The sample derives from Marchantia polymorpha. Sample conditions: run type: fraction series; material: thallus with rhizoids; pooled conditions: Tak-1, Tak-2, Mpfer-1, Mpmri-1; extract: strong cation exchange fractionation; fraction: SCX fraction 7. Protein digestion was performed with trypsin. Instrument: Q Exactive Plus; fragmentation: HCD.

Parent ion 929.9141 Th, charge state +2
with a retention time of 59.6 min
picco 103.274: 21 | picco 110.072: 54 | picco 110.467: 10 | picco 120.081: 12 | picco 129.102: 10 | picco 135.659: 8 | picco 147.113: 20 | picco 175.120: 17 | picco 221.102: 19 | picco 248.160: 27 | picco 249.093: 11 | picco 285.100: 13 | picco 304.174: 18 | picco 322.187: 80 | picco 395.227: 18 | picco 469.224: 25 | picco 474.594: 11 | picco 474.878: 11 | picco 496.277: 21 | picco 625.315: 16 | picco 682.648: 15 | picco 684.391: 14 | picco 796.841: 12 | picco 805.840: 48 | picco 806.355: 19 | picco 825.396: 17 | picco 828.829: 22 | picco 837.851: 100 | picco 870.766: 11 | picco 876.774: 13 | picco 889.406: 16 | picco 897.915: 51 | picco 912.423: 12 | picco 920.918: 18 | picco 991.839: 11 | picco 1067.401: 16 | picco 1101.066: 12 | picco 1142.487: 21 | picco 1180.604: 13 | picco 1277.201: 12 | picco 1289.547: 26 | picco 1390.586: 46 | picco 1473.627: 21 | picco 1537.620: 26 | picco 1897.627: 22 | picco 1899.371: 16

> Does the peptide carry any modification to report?
Yes. Modification entry: oxidation on M4.

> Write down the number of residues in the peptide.
16 amino acid residues.

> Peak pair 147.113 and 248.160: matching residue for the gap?
The distance between the peaks is 101.047, which fits the residue mass of threonine (T), 101.048.

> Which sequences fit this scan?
{"ALHM(+15.99)TFSDDAEETFTK": "99%"}

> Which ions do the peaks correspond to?
ion	m/z
Imm-H	110.072
Imm-F	120.081
y_1-H2O	129.102
y_1	147.113
y_2	248.160
int HM(+15.99)	285.100
b_3-H2O	304.174
b_3	322.187
y_3	395.227
b_4	469.224
y_4	496.277
y_5	625.315
y_7	825.396
y_14^2	837.851
p-CH4SO^2	897.915
p-H2O^2	920.918
y_10	1142.487
y_11	1289.547
y_12	1390.586
y_13-CH4SO	1473.627
y_13	1537.620

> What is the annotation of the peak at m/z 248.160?
Ion y_2 is the peak at m/z 248.160: the last 2 residues (TK), charge 1+.

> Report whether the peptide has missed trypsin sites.
Missed sites: 0.